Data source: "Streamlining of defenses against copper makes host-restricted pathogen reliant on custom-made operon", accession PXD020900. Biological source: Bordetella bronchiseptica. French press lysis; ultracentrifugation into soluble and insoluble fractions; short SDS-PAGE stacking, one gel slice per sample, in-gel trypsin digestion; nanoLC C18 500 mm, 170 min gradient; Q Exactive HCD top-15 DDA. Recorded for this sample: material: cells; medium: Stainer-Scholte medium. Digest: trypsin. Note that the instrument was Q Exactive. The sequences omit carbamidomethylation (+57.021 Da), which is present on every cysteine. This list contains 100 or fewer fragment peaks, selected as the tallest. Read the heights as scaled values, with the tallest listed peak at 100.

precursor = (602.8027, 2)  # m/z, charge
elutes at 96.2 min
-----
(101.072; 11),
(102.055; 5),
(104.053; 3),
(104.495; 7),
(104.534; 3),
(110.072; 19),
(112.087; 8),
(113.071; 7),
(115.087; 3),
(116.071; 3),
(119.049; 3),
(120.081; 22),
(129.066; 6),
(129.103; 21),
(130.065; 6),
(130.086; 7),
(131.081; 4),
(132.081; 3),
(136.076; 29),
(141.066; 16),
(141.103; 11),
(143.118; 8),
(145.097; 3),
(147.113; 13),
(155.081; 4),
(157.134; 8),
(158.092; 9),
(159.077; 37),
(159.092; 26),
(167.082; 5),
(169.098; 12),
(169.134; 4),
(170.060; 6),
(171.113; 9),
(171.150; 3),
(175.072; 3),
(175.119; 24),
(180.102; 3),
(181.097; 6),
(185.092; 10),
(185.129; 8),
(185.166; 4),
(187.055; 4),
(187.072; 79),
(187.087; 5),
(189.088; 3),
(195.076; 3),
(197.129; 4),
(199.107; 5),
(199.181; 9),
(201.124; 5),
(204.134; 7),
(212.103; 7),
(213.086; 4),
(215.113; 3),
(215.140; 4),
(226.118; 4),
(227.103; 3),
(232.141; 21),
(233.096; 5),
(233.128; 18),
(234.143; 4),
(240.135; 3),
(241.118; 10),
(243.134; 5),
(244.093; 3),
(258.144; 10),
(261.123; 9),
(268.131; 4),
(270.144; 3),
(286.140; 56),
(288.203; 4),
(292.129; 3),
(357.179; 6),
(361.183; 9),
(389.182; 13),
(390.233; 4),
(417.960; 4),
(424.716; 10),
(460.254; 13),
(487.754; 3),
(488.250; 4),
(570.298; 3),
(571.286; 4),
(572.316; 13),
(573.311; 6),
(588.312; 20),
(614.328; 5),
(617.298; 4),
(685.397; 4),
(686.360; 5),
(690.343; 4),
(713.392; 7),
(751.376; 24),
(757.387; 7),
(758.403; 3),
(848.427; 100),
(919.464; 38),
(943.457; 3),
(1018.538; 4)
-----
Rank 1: DAVAPYQVEGR 0.99
Elemental formula: C52H81N15O18; Calculated mass: 1203.5884 Da; Intensity explained: 60%; Bonds covered: 9 of 10; From protein: Metallo-beta-lactamase domain protein (L490_4461, A0ABR4RLJ8); Protein's organism: Bordetella bronchiseptica; Measured neutral mass: 1203.591 Da; Residues whose order the peaks leave open: D1-A2
Marked peaks:
101.072 Imm-Q
102.055 Imm-E
112.087 Imm-R-NH3
136.076 Imm-Y
141.103 int. AP-CO
143.118 int. AV-CO
158.092 y1-NH3
159.077 a2
169.098 int. AP
171.113 int. AV
175.119 y1
187.072 b2
215.113 y2-NH3
232.141 y2
233.128 int. PY-CO
258.144 a3
261.123 int. PY
268.131 b3-H2O
286.140 b3
292.129 int. YQ
357.179 b4
361.183 y3
389.182 int. PYQ
424.716 y7++
460.254 y4
488.250 int. PYQV
570.298 y5-H2O
571.286 y5-NH3
588.312 y5
617.298 b6
751.376 y6
848.427 y7
919.464 y8
1018.538 y9